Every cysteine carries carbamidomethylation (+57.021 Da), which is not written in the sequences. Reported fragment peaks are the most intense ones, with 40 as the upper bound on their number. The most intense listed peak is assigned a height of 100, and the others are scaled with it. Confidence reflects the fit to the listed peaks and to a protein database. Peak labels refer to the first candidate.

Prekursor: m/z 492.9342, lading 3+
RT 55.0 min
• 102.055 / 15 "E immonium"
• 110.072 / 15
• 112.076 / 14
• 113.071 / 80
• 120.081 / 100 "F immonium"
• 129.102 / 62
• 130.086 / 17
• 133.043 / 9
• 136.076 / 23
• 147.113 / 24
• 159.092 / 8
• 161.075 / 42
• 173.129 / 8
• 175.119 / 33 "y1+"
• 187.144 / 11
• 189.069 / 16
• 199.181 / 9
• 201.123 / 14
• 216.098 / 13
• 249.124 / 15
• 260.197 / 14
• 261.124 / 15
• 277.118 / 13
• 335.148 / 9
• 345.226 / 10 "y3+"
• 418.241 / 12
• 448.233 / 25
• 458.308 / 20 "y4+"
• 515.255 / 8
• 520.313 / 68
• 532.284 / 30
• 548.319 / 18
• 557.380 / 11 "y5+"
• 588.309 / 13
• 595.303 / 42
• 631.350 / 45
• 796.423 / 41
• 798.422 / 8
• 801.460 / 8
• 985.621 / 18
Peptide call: M(+15.99)EGFPKDVVILGR - very likely
Modifications: oxidation on M1
Calculated mass: 1475.7806 Da
Error: +0.1 ppm
Share of listed intensity explained: 20%
Backbone bonds with an ion: 4 of 12
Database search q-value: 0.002
Measured neutral mass: 1475.781 Da
Order not fixed by the main ion series: M1-V8, L11-G12
Likely co-fragmented peptide: SGALLACGIVNSGVR, 3+, precursor 491.93. Ions: b3+ 216.098, y4+ 418.241, y5+ 532.284, y6+ 631.350, y8+ 801.460

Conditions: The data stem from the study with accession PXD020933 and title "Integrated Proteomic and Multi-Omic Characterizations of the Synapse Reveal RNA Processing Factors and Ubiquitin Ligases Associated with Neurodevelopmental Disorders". Species in the dataset: Homo sapiens and Mus musculus. Recorded for this sample: strain: hiPSC-derived induced neurons; material: induced neurons; time: 3 weeks; extract: postsynaptic density fraction. Protease used: trypsin. The measurements used Q Exactive as the mass spectrometer and HCD for fragmentation.